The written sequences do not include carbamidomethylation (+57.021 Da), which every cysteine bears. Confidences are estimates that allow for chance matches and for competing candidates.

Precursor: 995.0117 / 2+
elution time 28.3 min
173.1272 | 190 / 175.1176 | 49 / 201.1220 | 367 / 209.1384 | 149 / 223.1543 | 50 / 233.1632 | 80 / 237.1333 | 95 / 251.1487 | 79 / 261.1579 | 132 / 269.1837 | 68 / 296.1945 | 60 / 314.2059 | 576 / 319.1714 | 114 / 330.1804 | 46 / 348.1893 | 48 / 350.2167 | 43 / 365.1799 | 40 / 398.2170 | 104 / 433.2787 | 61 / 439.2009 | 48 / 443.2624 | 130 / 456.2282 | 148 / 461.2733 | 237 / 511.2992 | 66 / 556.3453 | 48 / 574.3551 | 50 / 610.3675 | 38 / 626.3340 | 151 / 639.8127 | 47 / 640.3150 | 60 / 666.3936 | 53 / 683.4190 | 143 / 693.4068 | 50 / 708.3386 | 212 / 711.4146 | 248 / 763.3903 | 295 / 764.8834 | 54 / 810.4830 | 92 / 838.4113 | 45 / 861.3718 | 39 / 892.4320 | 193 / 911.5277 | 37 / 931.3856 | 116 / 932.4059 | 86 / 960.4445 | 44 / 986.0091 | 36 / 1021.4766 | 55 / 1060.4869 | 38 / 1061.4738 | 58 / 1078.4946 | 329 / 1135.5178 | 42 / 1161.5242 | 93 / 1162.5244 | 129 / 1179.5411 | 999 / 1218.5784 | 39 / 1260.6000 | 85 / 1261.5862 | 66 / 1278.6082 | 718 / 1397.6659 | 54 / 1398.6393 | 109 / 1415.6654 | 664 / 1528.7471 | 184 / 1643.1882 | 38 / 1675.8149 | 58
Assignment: SILFLHVTGEEHGLHGSR [almost certain, 99%]
PTMs: none | Calculated monoisotopic mass: 1988.0228 Da | Precursor mass error: -7.0 ppm | Bonds covered: 14 of 17 | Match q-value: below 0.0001 | Protein: Peptidase family M28 (Fjoh_4661, A5FAV9) | Location: 177-194 | Residues the ladder does not order: S1-I2, G13-L14, G16-S17
Annotation:
* 173.1272 = a(2)
* 175.1176 = y(1)
* 201.1220 = b(2)
* 209.1384 = internal HV-CO
* 223.1543 = internal LH-CO
* 233.1632 = internal LF-CO
* 237.1333 = internal HV
* 251.1487 = internal LH
* 261.1579 = internal LF
* 296.1945 = b(3)-H2O
* 314.2059 = b(3)
* 319.1714 = y(3)
* 350.2167 = internal LHV
* 398.2170 = internal FLH
* 433.2787 = a(4)
* 439.2009 = y(4)-NH3
* 443.2624 = b(4)-H2O
* 456.2282 = y(4)
* 461.2733 = b(4)
* 511.2992 = internal LFLH
* 556.3453 = b(5)-H2O
* 574.3551 = b(5)
* 626.3340 = y(6)
* 639.8127 = y(12)++
* 640.3150 = y(12)++ isotope
* 683.4190 = a(6)
* 693.4068 = b(6)-H2O
* 708.3386 = y(13)++
* 711.4146 = b(6)
* 763.3903 = y(7)
* 764.8834 = y(14)++
* 810.4830 = b(7)
* 838.4113 = y(15)++
* 892.4320 = y(8)
* 911.5277 = b(8)
* 986.0091 = prec-H2O++
* 1021.4766 = y(9)
* 1060.4869 = y(10)-H2O
* 1061.4738 = y(10)-NH3
* 1078.4946 = y(10)
* 1161.5242 = y(11)-H2O
* 1162.5244 = y(11)-NH3
* 1179.5411 = y(11)
* 1260.6000 = y(12)-H2O
* 1261.5862 = y(12)-NH3
* 1278.6082 = y(12)
* 1397.6659 = y(13)-H2O
* 1398.6393 = y(13)-NH3
* 1415.6654 = y(13)
* 1528.7471 = y(14)
* 1675.8149 = y(15)

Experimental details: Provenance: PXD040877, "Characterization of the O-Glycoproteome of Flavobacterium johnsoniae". The specimen is from Flavobacterium johnsoniae UW101. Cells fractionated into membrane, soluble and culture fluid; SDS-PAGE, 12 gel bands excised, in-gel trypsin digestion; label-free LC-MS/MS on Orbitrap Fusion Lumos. Sample conditions: strain: UW101; material: soluble fraction; extract: SDS-PAGE gel bands, trypsin digest. The digesting enzyme was trypsin. Spectra from Orbitrap Fusion Lumos.